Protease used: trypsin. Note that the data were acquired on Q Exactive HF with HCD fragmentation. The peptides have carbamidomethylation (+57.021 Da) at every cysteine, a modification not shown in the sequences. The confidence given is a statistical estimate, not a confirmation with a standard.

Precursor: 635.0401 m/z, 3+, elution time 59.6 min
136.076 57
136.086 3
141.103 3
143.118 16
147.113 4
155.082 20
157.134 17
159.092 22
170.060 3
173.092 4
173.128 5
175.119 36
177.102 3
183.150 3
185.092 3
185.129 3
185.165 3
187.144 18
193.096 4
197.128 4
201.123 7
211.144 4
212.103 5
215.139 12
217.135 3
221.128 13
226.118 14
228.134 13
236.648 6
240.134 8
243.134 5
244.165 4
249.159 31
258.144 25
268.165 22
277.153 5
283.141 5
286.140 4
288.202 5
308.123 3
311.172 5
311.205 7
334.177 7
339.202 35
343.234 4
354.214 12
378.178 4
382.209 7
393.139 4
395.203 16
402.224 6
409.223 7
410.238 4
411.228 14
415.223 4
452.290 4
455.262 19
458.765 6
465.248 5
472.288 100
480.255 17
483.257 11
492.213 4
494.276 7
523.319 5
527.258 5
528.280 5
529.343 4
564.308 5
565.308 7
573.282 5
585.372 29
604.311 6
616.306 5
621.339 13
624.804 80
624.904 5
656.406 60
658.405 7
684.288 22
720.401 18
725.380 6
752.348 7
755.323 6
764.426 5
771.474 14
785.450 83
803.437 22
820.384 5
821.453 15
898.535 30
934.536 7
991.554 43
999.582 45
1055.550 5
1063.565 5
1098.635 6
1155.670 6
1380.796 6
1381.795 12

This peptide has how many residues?
A total of 19 residues.

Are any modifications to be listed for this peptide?
No, none to report.

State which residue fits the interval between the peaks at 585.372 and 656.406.
Delta = 71.034; match: alanine (A) (residue mass 71.037).

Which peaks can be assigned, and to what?
175.119,y1
288.202,y2
472.288,y4
236.648,y4^2+
585.372,y5
656.406,y6
785.450,y7
898.535,y8
999.582,y9
1155.670,y11
1380.796,y13
185.129,b2
339.202,b4
452.290,b5
523.319,b6
455.262,y4-NH3
228.134,y4-NH3^2+
157.134,a2
311.205,a4
240.134,internal GVT-H2O
258.144,internal GVT
268.165,internal LPG
283.141,internal PQG
382.209,internal PQGV
410.238,internal LAPQ
483.257,internal PQGVT

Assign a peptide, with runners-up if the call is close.
ALPGLAPQGVTIEALPSIR (very strong)

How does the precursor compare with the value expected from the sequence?
The expected m/z is 635.0386, making the error +2.4 ppm.

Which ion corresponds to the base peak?
That peak, m/z 472.288, is y4: the last 4 residues (PSIR), charge 1+.

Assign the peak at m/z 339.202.
The peak at m/z 339.202 is the ion b4, which here means the first 4 residues (ALPG), charge 1+.

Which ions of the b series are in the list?
b2, b4, b5 and b6.